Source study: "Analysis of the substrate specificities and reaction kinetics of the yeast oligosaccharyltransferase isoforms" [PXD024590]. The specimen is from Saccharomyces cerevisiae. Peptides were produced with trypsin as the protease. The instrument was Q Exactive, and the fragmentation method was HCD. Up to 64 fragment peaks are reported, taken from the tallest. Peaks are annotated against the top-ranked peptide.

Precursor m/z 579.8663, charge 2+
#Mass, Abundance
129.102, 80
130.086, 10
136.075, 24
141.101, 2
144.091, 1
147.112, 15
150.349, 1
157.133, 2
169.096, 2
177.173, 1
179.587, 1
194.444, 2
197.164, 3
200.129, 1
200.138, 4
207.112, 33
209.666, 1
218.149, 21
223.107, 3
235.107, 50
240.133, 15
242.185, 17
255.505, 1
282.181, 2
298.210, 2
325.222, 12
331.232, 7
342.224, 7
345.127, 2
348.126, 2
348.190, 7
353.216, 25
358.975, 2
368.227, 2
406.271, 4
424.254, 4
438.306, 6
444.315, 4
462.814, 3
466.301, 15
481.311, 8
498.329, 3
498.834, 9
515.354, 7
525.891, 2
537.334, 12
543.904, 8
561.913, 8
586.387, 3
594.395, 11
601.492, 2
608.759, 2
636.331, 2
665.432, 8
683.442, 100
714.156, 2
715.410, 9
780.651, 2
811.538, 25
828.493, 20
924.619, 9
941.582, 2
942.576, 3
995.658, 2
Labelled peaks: y1+ 147.112 | y2+ 218.149 | y3+ 331.232 | y4+ 444.315 | y5+ 515.354 | y6+ 586.387 | y7+ 683.442 | y7++ 342.224 | y8+ 811.538 | y8++ 406.271 | y9+ 924.619 | y9++ 462.814 | y10+ 995.658 | y10++ 498.329 | b2+ 235.107 | b3+ 348.190 | b7+ 715.410 | b8+ 828.493 | b9+ 941.582 | y1-H2O+ 129.102 | y1-NH3+ 130.086 | y2-H2O+ 200.138 | a2+ 207.112 | int PA-CO 141.101 | int PA 169.096 | int PAA 240.133 | int IK 242.185 | int ALL 298.210 | int PAAL 353.216 | int KPAA 368.227 | int PAALL 466.301 | int PAALLA 537.334 | immonium Y 136.075
Peptide: YAIKPAALLAK
Match probability: 99%
Calculated mass: 1157.7172 Da
Backbone bonds with an ion: 10 of 10
Protein match: Dolichyl-diphosphooligosaccharide--protein glycosyltransferase subunit STT3 (STT3, P39007)
Position in protein: 438-448
Taxon: Saccharomyces cerevisiae
Precursor neutral mass: 1157.718 Da
Stretches of unproven order: none